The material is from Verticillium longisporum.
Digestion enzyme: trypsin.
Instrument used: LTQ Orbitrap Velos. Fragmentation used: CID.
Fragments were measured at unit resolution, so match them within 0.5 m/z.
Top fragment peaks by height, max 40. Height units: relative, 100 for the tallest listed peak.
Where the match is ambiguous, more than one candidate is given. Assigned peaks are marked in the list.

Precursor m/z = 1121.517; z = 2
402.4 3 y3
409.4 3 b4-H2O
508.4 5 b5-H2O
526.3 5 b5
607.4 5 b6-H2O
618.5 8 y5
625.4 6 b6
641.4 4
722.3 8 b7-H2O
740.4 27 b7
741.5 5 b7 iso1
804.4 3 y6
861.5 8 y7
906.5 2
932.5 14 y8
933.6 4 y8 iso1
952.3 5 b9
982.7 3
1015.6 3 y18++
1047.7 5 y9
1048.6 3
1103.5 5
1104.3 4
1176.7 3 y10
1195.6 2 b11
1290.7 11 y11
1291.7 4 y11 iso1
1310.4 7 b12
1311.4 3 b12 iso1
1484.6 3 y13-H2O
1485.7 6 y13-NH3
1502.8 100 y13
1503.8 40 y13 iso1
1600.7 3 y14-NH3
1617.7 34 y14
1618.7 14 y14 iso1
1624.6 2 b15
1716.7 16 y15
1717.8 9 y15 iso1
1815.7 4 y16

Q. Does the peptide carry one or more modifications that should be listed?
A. The answer is no.

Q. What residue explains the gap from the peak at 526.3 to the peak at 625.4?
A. The residue matching the gap of 99.1 is valine (V), residue mass 99.1.

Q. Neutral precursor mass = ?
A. (m/z − 1.00728) × 2 = 2241.019 Da.

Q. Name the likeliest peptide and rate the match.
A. PDLTVVDPDNEDAGWTDNIR
Confidence: firm

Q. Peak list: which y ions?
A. y3, y5, y6, y7, y8, y9, y10, y11, y13, y14, y15, y16 and y18.

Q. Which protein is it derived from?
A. Uncharacterized protein (BN1723_000316, A0A0G4LEN0), residues 168 to 187; number of other genes with the same peptide: 4.